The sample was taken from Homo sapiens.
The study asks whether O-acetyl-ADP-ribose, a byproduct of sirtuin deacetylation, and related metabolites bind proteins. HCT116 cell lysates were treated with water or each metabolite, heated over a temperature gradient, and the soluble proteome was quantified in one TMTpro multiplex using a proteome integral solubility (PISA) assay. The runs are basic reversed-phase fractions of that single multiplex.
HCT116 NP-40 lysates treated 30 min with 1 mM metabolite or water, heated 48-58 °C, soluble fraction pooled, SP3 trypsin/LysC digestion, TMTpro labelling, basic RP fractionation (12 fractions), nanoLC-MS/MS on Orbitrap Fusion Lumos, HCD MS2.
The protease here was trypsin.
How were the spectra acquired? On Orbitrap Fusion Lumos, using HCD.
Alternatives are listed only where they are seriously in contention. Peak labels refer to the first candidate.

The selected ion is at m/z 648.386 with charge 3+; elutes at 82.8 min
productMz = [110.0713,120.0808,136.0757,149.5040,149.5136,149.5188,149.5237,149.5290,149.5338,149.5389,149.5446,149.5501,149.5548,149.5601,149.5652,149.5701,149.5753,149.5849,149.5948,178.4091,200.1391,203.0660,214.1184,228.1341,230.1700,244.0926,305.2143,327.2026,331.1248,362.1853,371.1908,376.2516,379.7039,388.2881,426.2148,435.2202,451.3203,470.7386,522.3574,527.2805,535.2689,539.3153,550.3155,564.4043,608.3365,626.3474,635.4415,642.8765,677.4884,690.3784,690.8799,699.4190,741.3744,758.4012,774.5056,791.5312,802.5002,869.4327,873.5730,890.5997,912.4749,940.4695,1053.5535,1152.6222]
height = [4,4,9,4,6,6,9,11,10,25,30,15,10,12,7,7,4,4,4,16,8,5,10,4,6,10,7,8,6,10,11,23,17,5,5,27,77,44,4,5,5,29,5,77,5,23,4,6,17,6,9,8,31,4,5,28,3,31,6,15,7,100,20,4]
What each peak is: y1 451.3203, y2 564.4043, y3 677.4884, y4 791.5312, y5 890.5997, b1 376.2516, b2 539.3153, b3 626.3474, b4 741.3744, b5 869.4327, b6 940.4695, b7 1053.5535, b8 1152.6222, y4-NH3 774.5056, y5-NH3 873.5730, b3-H2O 608.3365, a6 912.4749, internal NL-CO 200.1391, internal SD 203.0660, internal VN 214.1184, internal NL 228.1341, internal DQ 244.0926, internal IVN 327.2026, internal SDQ 331.1248, immonium Y 136.0757, tag ion 305.2143
Top hit: (+304.21)-AYSDQAIVNLLK(+304.21) (almost certain, 99%)
Mods: a TMTpro tag on the N-terminus and a TMTpro tag on K12; Elemental formula: C76[13C]14H149N17[15N]4O25; Matched intensity: 60%; Backbone bonds with an ion: 11 of 11; Organism: Homo sapiens; Stretches of unproven order: none